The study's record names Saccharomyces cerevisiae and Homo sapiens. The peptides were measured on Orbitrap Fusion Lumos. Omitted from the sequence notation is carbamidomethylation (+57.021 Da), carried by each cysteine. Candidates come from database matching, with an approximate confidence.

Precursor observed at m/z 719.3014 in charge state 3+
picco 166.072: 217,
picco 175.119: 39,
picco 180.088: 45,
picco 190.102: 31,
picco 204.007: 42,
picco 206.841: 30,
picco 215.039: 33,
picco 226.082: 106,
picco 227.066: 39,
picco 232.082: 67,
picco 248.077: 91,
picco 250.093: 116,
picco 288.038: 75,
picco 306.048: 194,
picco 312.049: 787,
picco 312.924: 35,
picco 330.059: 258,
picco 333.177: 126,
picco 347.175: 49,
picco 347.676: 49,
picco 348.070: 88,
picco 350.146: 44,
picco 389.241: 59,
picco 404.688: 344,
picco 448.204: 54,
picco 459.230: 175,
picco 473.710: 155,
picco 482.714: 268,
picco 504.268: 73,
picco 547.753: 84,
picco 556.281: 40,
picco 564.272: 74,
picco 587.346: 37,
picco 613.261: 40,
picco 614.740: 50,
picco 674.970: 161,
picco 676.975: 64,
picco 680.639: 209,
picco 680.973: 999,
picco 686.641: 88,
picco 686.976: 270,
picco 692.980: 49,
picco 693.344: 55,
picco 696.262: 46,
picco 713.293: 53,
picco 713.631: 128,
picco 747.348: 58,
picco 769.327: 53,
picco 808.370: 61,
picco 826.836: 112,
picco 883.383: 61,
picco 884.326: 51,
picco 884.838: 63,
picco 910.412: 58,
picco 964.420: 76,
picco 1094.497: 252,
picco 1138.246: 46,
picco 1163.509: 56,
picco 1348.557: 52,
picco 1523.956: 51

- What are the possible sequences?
  TRSNPHDSS[+79.9663]PSYQDDLEK, 95%

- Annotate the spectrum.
  * 347.175 = b6++
* 350.146 = int. PHD
* 389.241 = y3
* 404.688 = b7++
* 448.204 = b8++
* 459.230 = b4
* 482.714 = b9-H3PO4++
* 504.268 = y4
* 547.753 = y9++
* 556.281 = b5
* 614.740 = b11-H2O++
* 686.641 = p-H3PO4+++
* 693.344 = b6
* 696.262 = b12-H2O++
* 713.293 = p-H2O+++
* 713.631 = p-NH3+++
* 747.348 = y6
* 808.370 = b7
* 884.326 = b15++
* 884.838 = b15++ isotope
* 910.412 = y7
* 964.420 = b9-H3PO4
* 1094.497 = y9
* 1163.509 = y10-H3PO4

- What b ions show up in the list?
  b4, b5, b6, b7, b8 and b15.

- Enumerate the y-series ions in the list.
  y3, y4, y6, y7 and y9.